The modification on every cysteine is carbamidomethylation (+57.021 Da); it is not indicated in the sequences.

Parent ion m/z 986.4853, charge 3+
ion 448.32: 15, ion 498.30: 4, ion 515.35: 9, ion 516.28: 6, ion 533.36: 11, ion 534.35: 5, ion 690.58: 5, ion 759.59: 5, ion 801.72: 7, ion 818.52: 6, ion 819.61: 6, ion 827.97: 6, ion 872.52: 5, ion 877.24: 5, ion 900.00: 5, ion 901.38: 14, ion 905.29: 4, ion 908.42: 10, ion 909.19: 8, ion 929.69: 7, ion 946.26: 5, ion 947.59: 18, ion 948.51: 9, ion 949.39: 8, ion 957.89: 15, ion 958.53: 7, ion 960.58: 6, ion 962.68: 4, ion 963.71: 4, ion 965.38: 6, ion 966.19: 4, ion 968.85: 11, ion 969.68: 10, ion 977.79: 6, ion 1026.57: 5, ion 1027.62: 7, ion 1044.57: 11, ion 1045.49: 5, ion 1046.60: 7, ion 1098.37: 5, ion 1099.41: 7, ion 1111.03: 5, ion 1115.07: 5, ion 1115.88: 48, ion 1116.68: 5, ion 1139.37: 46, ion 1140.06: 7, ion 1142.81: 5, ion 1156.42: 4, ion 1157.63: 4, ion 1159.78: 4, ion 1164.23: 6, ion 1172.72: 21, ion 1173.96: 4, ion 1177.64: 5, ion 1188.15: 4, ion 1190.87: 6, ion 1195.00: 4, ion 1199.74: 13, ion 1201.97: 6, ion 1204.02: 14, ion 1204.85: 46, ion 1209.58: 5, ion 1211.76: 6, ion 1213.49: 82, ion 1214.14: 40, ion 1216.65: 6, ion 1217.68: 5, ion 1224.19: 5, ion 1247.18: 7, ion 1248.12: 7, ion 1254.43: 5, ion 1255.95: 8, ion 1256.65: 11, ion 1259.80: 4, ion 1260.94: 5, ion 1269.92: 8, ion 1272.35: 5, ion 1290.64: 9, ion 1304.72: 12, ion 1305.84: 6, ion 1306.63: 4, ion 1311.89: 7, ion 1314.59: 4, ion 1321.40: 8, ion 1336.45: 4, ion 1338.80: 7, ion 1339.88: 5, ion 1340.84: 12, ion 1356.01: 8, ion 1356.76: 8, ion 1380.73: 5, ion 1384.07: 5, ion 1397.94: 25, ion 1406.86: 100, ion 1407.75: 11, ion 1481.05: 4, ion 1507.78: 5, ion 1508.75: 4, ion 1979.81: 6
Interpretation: ANFSLPEEGVLFDSIEYVEQELEATK - near certain, 99%
Chemical formula: C133H201N29O47
Monoisotopic mass: 2956.4230 Da
Share of listed intensity explained: 25%
Cleavages seen: 13 of 25
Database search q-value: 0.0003
Measured neutral mass: 2956.434 Da
Order taken from the database: A1-S4, P6-V10, D13-I15, E21-L22, E23-A24, T25-K26
Labelled peaks: 448.32: y4, 515.35: b5-H2O, 533.36: b5, 690.58: y6, 818.52: y7, 901.38: y15^2+, 947.59: y8, 948.51: y8 13C, 957.89: y16^2+, 1044.57: b10, 1045.49: b10 13C, 1046.60: y9, 1157.63: b11, 1209.58: y10, 1213.49: y21^2+, 1269.92: y22^2+, 1304.72: b12, 1305.84: b12 13C, 1338.80: y11, 1339.88: y11 13C, 1356.01: b24^2+

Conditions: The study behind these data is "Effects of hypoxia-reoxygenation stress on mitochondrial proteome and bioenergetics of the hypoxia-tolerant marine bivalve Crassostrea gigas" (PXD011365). The sample under study is from Magallana gigas. Conditions of this sample: material: gill mitochondria; extract: phosphoprotein-enriched mitochondrial proteins. The peptides result from digestion with trypsin. Fragments were measured at unit resolution, so match them within 0.5 m/z.